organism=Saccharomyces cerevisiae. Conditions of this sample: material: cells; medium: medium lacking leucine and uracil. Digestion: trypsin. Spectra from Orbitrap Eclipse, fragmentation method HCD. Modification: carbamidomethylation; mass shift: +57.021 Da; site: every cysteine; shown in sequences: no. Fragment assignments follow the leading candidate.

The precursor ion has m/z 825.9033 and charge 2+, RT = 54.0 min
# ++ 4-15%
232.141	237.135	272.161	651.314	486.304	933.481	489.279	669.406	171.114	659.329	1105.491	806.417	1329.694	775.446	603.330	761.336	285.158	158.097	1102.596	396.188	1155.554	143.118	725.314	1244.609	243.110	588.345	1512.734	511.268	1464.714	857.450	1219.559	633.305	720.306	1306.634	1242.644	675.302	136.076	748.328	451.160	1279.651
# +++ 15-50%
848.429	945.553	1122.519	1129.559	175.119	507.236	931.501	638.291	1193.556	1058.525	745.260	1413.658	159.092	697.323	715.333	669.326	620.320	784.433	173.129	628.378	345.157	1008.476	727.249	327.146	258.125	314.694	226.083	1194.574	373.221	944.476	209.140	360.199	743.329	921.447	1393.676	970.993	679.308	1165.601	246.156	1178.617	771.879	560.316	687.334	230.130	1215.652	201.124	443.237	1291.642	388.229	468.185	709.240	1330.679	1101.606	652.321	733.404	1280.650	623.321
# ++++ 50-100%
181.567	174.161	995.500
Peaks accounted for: y_1 +R (175.119); y_2 +G (232.141); y_3 +Q (360.199); y_4 +M[Oxidation] (507.236); y_5 +I (620.320); y_6 +L (733.404); y_7 +D (848.429); y_8 +F (995.500); y_9 +K[Acetyl] (1165.601); y_10 +N (1279.651); y_4-CH4SO (443.237); y_6-CH4SO (669.406); y_7-CH4SO (784.433); y_8-CH4SO (931.501); y_9-CH4SO (1101.606); y_10-CH4SO (1215.652); b_2-H2O (226.083); b_4-H2O (468.185); b_5-H2O (638.291); Imm-K(ac) (143.118)
Candidate peptides:
1) ENQNK[Acetyl]FDLIM[Oxidation]QGR (prob. 99%)
Elemental formula: C69H111N21O24S
Theoretical neutral mass: 1649.7832 Da
Precursor error: +5.4 ppm
Explained intensity: 24%
Bond coverage: 10 of 12
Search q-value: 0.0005
From protein: tRNA (34-2'-O)-methyltransferase regulator RTT10 (RTT10, Q08924)
Residues: 798-810
Protein's organism: Saccharomyces cerevisiae
Order not fixed by the main ion series: E1-Q3